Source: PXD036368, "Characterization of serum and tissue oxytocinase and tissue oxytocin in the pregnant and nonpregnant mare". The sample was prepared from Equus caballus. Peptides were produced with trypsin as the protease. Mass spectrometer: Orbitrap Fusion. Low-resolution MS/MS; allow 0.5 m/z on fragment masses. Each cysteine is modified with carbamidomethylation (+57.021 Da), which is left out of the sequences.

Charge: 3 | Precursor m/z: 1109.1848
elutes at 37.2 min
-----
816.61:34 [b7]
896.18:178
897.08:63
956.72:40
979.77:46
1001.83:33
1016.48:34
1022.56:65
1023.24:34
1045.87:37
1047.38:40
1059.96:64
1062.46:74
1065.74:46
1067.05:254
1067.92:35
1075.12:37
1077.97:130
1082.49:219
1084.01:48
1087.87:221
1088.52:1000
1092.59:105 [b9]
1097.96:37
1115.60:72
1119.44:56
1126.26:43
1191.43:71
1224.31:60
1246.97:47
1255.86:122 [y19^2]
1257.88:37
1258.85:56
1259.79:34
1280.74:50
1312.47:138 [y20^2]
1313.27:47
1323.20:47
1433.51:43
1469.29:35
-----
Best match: FLEANKIEFEEVDITM(ox)SEEQRQWM(ox)YK
ID confidence: tentative
Competing matches: none found
Precursor neutral mass: 3324.533 Da